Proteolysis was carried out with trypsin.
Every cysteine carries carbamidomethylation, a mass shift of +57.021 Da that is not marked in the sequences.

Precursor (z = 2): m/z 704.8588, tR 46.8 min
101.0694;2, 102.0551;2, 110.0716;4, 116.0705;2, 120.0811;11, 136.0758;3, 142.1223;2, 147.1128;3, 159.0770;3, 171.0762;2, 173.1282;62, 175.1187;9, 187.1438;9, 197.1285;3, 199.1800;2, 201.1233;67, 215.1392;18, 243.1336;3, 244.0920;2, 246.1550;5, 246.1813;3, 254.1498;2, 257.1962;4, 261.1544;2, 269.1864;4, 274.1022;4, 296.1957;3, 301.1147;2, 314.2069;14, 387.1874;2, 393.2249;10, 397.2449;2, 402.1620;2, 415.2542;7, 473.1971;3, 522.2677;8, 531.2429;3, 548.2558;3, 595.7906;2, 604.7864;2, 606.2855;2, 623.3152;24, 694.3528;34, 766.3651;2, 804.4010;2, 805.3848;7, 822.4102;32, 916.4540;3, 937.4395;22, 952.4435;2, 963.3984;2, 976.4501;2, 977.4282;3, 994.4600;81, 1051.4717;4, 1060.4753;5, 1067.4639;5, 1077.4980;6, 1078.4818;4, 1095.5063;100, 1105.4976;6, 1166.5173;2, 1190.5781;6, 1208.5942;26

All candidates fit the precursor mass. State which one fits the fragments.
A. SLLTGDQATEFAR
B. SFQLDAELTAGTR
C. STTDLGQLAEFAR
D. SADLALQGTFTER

Option A, SLLTGDQATEFAR. Looking at matched b and y ions, we get 15 for A, 1 for B, 4 for C and 4 for D.

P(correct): 99%
Assigned peaks: Imm-Q = 101.0694; Imm-E = 102.0551; Imm-F = 120.0811; int TG = 159.0770; a(2) = 173.1282; y(1) = 175.1187; int LT-CO = 187.1438; int LT-H2O = 197.1285; b(2) = 201.1233; int LT = 215.1392; int DQ = 244.0920; y(2) = 246.1550; int TGD = 274.1022; b(3)-H2O = 296.1957; int GDQ = 301.1147; b(3) = 314.2069; int LTGD = 387.1874; y(3) = 393.2249; b(4)-H2O = 397.2449; int TGDQ = 402.1620; b(4) = 415.2542; y(4) = 522.2677; y(10)²⁺ = 548.2558; y(11)-H2O²⁺ = 595.7906; y(5)-NH3 = 606.2855; y(5) = 623.3152; y(6) = 694.3528; y(7)-H2O = 804.4010; y(7)-NH3 = 805.3848; y(7) = 822.4102; y(8) = 937.4395; y(9)-H2O = 976.4501; y(9)-NH3 = 977.4282; y(9) = 994.4600; y(10)-H2O = 1077.4980; y(10)-NH3 = 1078.4818; y(10) = 1095.5063; y(11)-H2O = 1190.5781; y(11) = 1208.5942